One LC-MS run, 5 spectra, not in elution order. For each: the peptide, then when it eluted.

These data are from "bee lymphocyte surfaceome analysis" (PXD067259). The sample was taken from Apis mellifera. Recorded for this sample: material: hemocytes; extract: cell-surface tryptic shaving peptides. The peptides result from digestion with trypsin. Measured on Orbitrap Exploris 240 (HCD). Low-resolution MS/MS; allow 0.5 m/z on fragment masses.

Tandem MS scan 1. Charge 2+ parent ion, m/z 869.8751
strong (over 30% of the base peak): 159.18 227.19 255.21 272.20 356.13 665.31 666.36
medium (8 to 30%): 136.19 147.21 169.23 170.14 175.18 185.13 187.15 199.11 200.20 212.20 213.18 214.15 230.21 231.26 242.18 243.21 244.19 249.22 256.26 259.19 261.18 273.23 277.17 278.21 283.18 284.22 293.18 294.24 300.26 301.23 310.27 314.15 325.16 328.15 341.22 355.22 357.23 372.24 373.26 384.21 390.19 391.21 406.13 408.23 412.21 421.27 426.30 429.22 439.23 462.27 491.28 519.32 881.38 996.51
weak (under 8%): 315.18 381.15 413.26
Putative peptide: WLEENADTDPEEYK [99%]
Assignments: {"147.21": "y1", "310.27": "y2", "439.23": "y3", "665.31": "y5", "881.38": "y7", "996.51": "y8", "300.26": "b2", "429.22": "b3", "293.18": "y2-NH3", "421.27": "y3-H2O", "272.20": "a2", "136.19": "immonium Y", "666.36": "y5+i"}
Recorded at 24.3 min

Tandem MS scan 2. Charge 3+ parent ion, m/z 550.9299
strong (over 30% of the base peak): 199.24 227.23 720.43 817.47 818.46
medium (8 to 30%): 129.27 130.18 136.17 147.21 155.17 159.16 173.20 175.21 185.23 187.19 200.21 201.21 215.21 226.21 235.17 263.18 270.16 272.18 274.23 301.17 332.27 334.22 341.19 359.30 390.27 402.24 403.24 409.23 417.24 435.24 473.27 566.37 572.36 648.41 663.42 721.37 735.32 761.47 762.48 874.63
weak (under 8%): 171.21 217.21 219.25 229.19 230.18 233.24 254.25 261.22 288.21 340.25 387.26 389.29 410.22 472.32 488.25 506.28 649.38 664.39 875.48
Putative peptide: FDATANDVPGPYEVR [99%]
Assignments: {"175.21": "y1", "274.23": "y2", "566.37": "y4", "663.42": "y5", "332.27": "y5^2", "720.43": "y6", "817.47": "y7", "263.18": "b2", "334.22": "b3", "435.24": "b4", "506.28": "b5", "735.32": "b7", "417.24": "b4-H2O", "488.25": "b5-H2O", "359.30": "b7-H2O^2", "235.17": "a2", "136.17": "immonium Y", "664.39": "y5+i", "721.37": "y6+i", "818.46": "y7+i"}
Recorded at 27.0 min

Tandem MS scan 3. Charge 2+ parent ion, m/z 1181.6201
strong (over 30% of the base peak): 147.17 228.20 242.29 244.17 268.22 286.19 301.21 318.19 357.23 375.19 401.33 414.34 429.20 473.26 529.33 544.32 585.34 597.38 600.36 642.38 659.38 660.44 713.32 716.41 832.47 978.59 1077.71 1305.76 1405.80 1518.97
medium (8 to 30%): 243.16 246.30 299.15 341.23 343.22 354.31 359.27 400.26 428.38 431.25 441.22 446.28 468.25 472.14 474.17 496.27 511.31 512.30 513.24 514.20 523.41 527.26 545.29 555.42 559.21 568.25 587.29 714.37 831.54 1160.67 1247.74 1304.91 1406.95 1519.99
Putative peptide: ATLQDMAILTGGIVFGDDANLVK [99%]
Assignments: {"147.17": "y1", "246.30": "y2", "359.27": "y3", "473.26": "y4", "544.32": "y5", "659.38": "y6", "831.54": "y8", "978.59": "y9", "1077.71": "y10", "1247.74": "y12", "1304.91": "y13", "1405.80": "y14", "1518.97": "y15", "286.19": "b3", "414.34": "b4", "529.33": "b5", "228.20": "y2-H2O", "341.23": "y3-H2O", "527.26": "y5-NH3", "268.22": "b3-H2O", "511.31": "b5-H2O", "642.38": "b6-H2O", "713.32": "b7-H2O", "1406.95": "y14+i", "1519.99": "y15+i"}
Recorded at 50.3 min

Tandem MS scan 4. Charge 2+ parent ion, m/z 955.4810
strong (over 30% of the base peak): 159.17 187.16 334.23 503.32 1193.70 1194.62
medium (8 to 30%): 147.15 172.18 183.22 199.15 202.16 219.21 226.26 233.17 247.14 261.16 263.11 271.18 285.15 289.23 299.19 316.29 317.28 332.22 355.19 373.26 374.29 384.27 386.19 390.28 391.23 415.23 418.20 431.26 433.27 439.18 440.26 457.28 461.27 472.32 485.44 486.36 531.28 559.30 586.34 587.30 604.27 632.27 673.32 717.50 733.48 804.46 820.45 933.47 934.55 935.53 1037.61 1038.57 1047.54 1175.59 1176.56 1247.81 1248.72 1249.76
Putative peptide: SVFVGNIPYEATEENLK [99%]
Assignments: {"147.15": "y1", "374.29": "y3", "503.32": "y4", "632.27": "y5", "733.48": "y6", "804.46": "y7", "933.47": "y8", "1193.70": "y10", "187.16": "b2", "334.23": "b3", "433.27": "b4", "604.27": "b6", "717.50": "b7", "1175.59": "y10-H2O", "1176.56": "y10-NH3", "316.29": "b3-H2O", "415.23": "b4-H2O", "472.32": "b5-H2O", "586.34": "b6-H2O", "587.30": "b6-NH3", "159.17": "a2", "1194.62": "y10+i"}
Recorded at 38.9 min

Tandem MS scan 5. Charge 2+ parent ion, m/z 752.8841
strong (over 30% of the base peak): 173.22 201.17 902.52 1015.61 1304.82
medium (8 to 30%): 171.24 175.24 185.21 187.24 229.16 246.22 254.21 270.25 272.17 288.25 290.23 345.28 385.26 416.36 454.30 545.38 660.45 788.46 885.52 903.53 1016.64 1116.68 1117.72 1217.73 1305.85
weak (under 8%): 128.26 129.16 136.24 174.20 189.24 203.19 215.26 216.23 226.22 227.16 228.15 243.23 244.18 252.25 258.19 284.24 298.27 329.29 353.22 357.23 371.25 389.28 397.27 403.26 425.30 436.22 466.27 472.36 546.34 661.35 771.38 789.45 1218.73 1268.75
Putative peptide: TVSTTLNQDEAVAR [99%]
Assignments: {"175.24": "y1", "246.22": "y2", "345.28": "y3", "416.36": "y4", "545.38": "y5", "660.45": "y6", "788.46": "y7", "902.52": "y8", "1015.61": "y9", "1116.68": "y10", "1217.73": "y11", "1304.82": "y12", "201.17": "b2", "288.25": "b3", "389.28": "b4", "228.15": "y2-H2O", "229.16": "y2-NH3", "771.38": "y7-NH3", "885.52": "y8-NH3", "270.25": "b3-H2O", "371.25": "b4-H2O", "472.36": "b5-H2O", "173.22": "a2", "546.34": "y5+i", "661.35": "y6+i", "789.45": "y7+i", "903.53": "y8+i", "1016.64": "y9+i", "1117.72": "y10+i", "1218.73": "y11+i", "1305.85": "y12+i"}
Recorded at 15.1 min